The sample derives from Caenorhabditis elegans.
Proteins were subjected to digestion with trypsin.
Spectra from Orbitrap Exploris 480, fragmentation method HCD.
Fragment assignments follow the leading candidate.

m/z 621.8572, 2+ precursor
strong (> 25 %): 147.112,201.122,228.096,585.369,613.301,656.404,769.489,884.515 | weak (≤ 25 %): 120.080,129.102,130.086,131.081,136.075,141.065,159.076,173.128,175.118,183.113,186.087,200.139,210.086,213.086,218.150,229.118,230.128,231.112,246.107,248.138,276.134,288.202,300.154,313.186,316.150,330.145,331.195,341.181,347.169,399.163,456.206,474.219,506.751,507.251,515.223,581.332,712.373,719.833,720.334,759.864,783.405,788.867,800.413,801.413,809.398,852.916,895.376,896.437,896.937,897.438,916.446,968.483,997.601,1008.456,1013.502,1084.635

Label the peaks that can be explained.
131.08 a2; 141.07 b2-H2O; 159.08 b2; 173.13 SI-CO internal; 175.12 y1; 183.11 SI-H2O internal; 201.12 SI internal; 228.10 b3-H2O; 229.12 ID internal; 246.11 b3; 288.20 y2; 300.15 DLA internal; 316.15 SID internal; 341.18 b4-H2O; 456.21 b5-H2O; 474.22 b5; 585.37 y5; 656.40 y6; 769.49 y7; 884.52 y8; 997.60 y9; 1084.64 y10

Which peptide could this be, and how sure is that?
ASSIDLAPTVIR, probability 99%

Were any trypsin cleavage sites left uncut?
The peptide contains none.

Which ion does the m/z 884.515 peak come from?
m/z 884.515 is y8: the last 8 residues (DLAPTVIR), charge 1+.